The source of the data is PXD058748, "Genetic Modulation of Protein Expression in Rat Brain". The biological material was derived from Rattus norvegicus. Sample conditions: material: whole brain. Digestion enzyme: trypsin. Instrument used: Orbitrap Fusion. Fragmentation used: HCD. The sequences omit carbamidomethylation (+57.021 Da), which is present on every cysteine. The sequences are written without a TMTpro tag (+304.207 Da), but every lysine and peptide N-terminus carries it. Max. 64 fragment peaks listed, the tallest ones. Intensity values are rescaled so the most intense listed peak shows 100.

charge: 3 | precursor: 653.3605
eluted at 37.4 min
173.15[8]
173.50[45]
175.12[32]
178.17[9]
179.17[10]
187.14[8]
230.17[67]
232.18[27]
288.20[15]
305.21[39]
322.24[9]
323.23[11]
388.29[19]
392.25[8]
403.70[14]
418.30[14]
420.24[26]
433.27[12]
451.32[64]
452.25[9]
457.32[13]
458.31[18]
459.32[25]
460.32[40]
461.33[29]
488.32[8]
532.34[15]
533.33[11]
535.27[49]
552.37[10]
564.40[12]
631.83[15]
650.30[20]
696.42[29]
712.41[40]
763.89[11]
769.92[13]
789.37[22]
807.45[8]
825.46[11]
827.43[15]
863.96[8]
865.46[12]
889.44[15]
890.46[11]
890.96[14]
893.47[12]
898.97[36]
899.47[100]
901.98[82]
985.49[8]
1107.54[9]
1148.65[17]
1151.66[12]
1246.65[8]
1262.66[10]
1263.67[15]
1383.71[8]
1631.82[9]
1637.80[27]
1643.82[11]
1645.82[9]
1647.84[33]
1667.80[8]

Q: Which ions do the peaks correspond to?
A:
451.32,y1+
535.27,b2+
712.41,y10++
305.21,intact tag
696.42,y4+
420.24,b1+
789.37,b4-NH3+
650.30,b3+
631.83,b8++
1263.67,b8+ isotope
403.70,b4++
769.92,y11++
825.46,y5+
552.37,y2+
1262.66,b8+
392.25,a1+
807.45,y5-H2O+

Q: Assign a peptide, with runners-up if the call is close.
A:
#1 DDDRITLEGSTK, almost certain

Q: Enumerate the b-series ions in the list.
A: b1, b2, b3, b4 and b8.

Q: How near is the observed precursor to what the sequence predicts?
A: Since the calculated m/z is 653.3611, the error works out to -0.8 ppm.